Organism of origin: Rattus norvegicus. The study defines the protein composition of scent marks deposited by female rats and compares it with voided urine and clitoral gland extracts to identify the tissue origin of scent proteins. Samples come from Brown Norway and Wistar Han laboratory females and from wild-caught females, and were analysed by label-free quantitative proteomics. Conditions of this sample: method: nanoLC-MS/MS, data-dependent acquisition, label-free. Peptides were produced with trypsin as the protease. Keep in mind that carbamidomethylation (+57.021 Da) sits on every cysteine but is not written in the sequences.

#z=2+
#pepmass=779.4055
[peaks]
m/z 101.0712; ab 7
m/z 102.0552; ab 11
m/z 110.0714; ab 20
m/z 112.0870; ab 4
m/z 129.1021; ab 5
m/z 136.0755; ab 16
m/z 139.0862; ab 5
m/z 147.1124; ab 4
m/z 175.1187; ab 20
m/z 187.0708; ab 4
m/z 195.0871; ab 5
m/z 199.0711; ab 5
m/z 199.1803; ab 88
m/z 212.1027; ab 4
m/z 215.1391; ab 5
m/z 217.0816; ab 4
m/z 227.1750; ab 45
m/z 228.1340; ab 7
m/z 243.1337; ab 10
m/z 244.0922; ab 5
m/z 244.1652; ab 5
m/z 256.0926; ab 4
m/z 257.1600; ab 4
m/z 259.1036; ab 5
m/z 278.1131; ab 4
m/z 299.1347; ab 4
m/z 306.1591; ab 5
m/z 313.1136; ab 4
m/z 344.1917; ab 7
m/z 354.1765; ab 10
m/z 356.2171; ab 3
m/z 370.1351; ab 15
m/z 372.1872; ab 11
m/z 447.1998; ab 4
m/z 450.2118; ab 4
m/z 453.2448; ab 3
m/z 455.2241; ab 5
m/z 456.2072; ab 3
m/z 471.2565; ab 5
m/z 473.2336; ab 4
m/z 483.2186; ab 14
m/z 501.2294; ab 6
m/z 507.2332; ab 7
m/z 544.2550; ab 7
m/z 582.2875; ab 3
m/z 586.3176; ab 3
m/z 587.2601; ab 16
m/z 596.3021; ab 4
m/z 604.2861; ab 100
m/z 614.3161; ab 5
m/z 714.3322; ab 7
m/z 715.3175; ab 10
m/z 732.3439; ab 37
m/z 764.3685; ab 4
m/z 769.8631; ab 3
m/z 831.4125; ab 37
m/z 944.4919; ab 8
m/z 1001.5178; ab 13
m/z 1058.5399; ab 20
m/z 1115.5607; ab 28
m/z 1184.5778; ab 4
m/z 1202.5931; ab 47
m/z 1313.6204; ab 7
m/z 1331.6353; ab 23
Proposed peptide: LLESGGGLVQPGGSMR, probability 0.99
Mods: none | Formula: C65H112N20O22S | Monoisotopic mass: 1556.7981 Da | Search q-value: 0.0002 | Precursor neutral mass: 1556.796 Da
Peak assignments:
* 175.1187 = y1
* 306.1591 = y2
* 450.2118 = y4
* 507.2332 = y5
* 604.2861 = y6
* 732.3439 = y7
* 831.4125 = y8
* 944.4919 = y9
* 1001.5178 = y10
* 1058.5399 = y11
* 1115.5607 = y12
* 1202.5931 = y13
* 1331.6353 = y14
* 227.1750 = b2
* 356.2171 = b3
* 614.3161 = b7
* 587.2601 = y6-NH3
* 714.3322 = y7-H2O
* 715.3175 = y7-NH3
* 1184.5778 = y13-H2O
* 1313.6204 = y14-H2O
* 596.3021 = b7-H2O
* 199.1803 = a2
* 586.3176 = a7
* 199.0711 = int ES-H2O
* 212.1027 = int PGG
* 215.1391 = int LE-CO
* 217.0816 = int ES
* 228.1340 = int VQ
* 243.1337 = int LE
* 259.1036 = int SGGG
* 299.1347 = int PGGS
* 101.0712 = imm Q
* 102.0552 = imm E
* 112.0870 = imm R-NH3